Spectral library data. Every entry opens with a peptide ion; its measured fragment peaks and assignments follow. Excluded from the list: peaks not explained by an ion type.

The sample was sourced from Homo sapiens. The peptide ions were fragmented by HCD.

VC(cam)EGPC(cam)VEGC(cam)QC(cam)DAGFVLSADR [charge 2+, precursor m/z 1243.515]
175.12	411	y1
232.11	41	a2
258.09	121	int. PC(cam)
260.11	144	b2
290.15	200	y2
315.11	112	int. GPC(cam)
347.10	110	int. C(cam)EG
357.16	100	int. PC(cam)V
361.18	267	y3
389.15	60	b3
414.18	102	int. GPC(cam)V
444.15	42	int. C(cam)EGP
446.17	62	b4
448.21	999	y4
486.20	123	int. PC(cam)VE
525.22	58	b5-H2O
543.22	147	b5
561.30	874	y5
660.37	497	y6
675.26	40	a6
703.26	198	b6
774.32	45	a7
802.32	242	b7
807.43	62	y7
864.46	437	y8
931.36	177	b8
935.49	384	y9
1020.93	437	y18++
1049.45	340	y19++
1050.52	221	y10
1113.95	167	y20++
1193.97	37	y21++
1210.54	241	y11
1235.00	109	p-NH3++
1321.57	53	y12-NH3
1338.59	129	y12
1498.62	133	y13
1555.66	527	y14
1684.69	412	y15
How sure: 99%

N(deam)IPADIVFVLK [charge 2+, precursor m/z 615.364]
120.08	116	immonium F
129.10	67	y1-H2O
130.09	42	y1-NH3
141.10	264	int. PA-CO
147.11	94	y1
169.10	279	int. PA
201.12	796	a2
229.12	138	b2
260.20	75	y2
284.13	240	int. PAD
359.27	41	y3
369.22	96	a4
397.21	116	b4
475.26	28	int. DIVF
496.28	80	int. PADIV
501.31	999	y9++
506.34	121	y4
605.41	173	y5
643.35	56	int. PADIVF
718.49	89	y6
833.52	440	y7
904.55	268	y8
1001.61	394	y9
How sure: 99%

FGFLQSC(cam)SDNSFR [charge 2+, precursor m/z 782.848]
120.08	806	immonium F
158.09	22	y1-NH3
175.12	135	y1
177.10	90	a2
205.10	338	b2
233.17	140	int. FL-CO
242.15	105	int. LQ
261.16	45	int. FL
318.18	69	int. GFL
322.19	45	y2
352.17	585	b3
389.22	37	int. FLQ
409.22	76	y3
437.26	104	a4
465.25	48	b4
506.24	35	y4-NH3
523.26	350	y4
541.72	52	y9-H2O++
638.29	69	y5
725.32	180	y6
885.35	257	y7
954.37	55	y8-H2O
955.36	41	y8-NH3
972.39	999	y8
1082.43	120	y9-H2O
1083.42	294	y9-NH3
1100.44	619	y9
1196.50	23	y10-NH3
1213.53	288	y10
1360.59	33	y11
1417.61	44	y12
How sure: 99%

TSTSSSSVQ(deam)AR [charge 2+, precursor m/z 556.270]
112.09	139	immonium R-NH3
161.09	893	a2
171.08	526	b2-H2O
175.12	859	y1
189.09	999	b2
246.16	322	y2
272.13	252	b3-H2O
375.20	136	y3
453.22	282	y9-H2O++
561.30	378	y5
648.33	551	y6
735.36	902	y7
822.39	975	y8
923.44	812	y9
1010.47	102	y10
How sure: 99%

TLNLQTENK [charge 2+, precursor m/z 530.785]
129.10	67	y1-H2O
130.09	16	y1-NH3
147.11	24	y1
187.14	999	a2
197.13	13	b2-H2O
200.14	70	int. LN-CO
212.10	18	int. QT-H2O
213.09	13	int. TE-H2O
215.14	153	b2
228.13	61	int. LN
230.11	13	int. QT
231.10	18	int. TE
242.15	19	int. LQ
243.15	14	y2-H2O
244.13	37	y2-NH3
261.16	119	y2
311.17	18	b3-H2O
329.18	60	b3
345.14	10	int. TEN
356.19	30	int. NLQ
372.19	48	y3-H2O
390.20	24	y3
457.24	14	int. NLQT
474.22	10	y4-NH3
491.25	135	y4
601.29	55	y5-H2O
602.28	90	y5-NH3
619.30	62	y5
714.38	10	y6-H2O
732.39	92	y6
828.42	16	y7-H2O
829.41	73	y7-NH3
846.43	226	y7
How sure: 99%